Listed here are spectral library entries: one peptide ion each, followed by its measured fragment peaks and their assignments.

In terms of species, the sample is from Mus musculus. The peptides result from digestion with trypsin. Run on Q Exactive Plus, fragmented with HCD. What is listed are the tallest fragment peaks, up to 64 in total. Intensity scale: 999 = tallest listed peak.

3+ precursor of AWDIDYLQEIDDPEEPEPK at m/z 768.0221
159.092 161 immonium W
171.113 566
173.129 99
175.119 203
183.113 130
183.151 119
187.087 185
197.129 144
199.108 155
199.180 142
200.140 110
201.123 290
215.140 148
219.150 559
221.129 426
227.103 255
227.176 94
229.119 297
230.130 157 a2
242.150 193
243.134 96
244.166 631 y2
247.144 175
249.123 303
258.126 146 b2
273.160 144
318.182 509
344.147 141 int DID
356.145 278 int PEE
358.164 105 int EID
362.172 266
371.193 110 int LQE
373.151 251 b3
392.182 100 int IDY
470.263 431 y4
502.770 150
599.306 106 y5
601.259 111 b5
609.326 228
618.335 219
644.851 140
749.425 128
764.332 203 b6
765.415 999
825.401 433 y7
829.930 273
831.459 114
862.499 103
877.407 110 b7
886.471 530
943.988 776
946.581 97
991.555 145
993.527 312
994.025 428
1004.532 108
1055.449 297 y9
1067.051 224
1067.548 383
1120.588 112
1168.539 128 y10
1208.602 97
1217.646 263
1288.680 96
Confidence: near certain, 99%